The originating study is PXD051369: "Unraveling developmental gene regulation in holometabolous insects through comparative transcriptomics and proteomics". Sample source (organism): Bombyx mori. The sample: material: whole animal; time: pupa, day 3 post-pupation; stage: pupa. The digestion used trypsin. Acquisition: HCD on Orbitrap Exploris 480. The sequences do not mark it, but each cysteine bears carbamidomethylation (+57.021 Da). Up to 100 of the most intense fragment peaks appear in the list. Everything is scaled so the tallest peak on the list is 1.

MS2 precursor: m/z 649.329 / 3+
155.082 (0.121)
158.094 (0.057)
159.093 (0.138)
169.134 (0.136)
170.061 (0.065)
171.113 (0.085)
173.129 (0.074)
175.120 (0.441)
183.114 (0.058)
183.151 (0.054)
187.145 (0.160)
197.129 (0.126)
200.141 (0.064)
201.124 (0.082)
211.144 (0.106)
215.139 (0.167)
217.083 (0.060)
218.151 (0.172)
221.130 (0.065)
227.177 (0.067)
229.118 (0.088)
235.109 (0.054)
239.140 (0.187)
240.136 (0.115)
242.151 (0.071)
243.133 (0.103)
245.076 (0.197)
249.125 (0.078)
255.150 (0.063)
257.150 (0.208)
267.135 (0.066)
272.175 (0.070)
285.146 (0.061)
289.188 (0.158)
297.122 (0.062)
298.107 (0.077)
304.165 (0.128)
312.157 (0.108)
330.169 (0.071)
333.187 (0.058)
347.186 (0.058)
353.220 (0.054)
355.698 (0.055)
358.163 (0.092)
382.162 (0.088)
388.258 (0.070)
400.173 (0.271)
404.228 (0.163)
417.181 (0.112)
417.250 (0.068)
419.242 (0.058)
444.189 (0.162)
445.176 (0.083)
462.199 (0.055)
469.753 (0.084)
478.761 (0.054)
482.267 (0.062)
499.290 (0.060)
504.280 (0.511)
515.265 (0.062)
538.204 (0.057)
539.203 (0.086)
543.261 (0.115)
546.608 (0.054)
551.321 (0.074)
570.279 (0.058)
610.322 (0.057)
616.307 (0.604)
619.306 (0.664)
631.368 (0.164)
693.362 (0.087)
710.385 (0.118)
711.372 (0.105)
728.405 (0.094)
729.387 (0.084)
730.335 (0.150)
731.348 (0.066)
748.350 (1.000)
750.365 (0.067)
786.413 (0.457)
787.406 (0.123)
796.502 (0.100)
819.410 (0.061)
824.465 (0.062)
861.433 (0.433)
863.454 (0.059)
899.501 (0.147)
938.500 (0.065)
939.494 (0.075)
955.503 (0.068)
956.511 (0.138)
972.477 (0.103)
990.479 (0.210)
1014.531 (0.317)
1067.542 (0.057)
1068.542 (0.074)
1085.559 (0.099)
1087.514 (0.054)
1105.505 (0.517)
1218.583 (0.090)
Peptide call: QKLEQTLDELEDSLER
Probability correct: 99%
Could also be: nothing close
Formula: C81H136N22O33
Matched intensity: 52%
Backbone bonds with an ion: 11 of 15
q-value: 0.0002
Explained peaks:
748.350	y6
619.306	y5
1105.505	y9
504.280	y4
175.120	y1
861.433	y7
990.479	y8
245.076	internal DE
215.139	internal TL
187.145	internal TL-CO
730.335	y6-H2O
956.511	b8
304.165	y2
197.129	internal TL-H2O
710.385	b6-H2O
240.136	b2-NH3
312.157	internal TLD-H2O
711.372	b6-NH3
972.477	y8-H2O
243.133	internal LE
1085.559	b9
728.405	b6
358.163	internal LDE
1218.583	y10
229.118	internal LD
469.753	b8-H2O++
201.124	internal SL
173.129	internal SL-CO
1068.542	b9-H2O isotope
330.169	internal TLD
417.250	y3
938.500	b8-H2O
482.267	b4-NH3
217.083	internal DE-CO
499.290	b4
183.114	internal SL-H2O
158.094	y1-NH3
610.322	b5-NH3
1067.542	b9-H2O
355.698	b6-H2O++
353.220	b3-NH3
478.761	b8++